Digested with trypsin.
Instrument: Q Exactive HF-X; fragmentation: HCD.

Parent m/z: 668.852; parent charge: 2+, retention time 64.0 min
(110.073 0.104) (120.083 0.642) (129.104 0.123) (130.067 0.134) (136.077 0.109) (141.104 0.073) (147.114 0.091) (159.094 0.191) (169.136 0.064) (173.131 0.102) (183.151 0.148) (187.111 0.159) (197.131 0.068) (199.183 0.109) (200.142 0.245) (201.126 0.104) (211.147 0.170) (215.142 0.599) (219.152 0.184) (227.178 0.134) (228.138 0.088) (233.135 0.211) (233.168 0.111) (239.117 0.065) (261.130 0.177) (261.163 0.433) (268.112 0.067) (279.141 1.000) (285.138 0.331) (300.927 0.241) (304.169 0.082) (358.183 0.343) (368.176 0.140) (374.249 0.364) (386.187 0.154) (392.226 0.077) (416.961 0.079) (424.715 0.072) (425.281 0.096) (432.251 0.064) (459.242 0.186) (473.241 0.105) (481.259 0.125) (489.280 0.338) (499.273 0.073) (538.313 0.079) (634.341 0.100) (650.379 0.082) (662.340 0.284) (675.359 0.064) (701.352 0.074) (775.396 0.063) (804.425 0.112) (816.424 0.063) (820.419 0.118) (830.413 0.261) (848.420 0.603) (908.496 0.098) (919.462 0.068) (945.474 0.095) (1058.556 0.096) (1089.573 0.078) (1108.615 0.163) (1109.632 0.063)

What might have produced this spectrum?
FHTIYWPIM[+15.9949]L (confidence 99%)

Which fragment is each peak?
279.141	y2
392.226	y3
489.280	y4
675.359	y5
285.138	b2
386.187	b3
499.273	b4
662.340	b5
848.420	b6
424.715	b6^2
945.474	b7
473.241	b7^2
1058.556	b8
215.142	y2-CH4SO
261.130	y2-H2O
425.281	y4-CH4SO
368.176	b3-H2O
481.259	b4-H2O
830.413	b6-H2O
634.341	a5
820.419	a6
183.151	internal PI-CO
211.147	internal PI
239.117	internal HT
358.183	internal PIM[+15.9949]
110.073	H immonium
120.083	F immonium
136.077	Y immonium
159.094	W immonium

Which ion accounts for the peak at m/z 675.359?
What appears at m/z 675.359 is y5, namely the last 5 residues (WPIML), charge 1+.

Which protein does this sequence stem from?
Methionine--tRNA ligase (metG, A0AB35FXN5, Leuconostoc gelidum), residues 309 to 318; the same sequence is also encoded elsewhere (other genes: 3).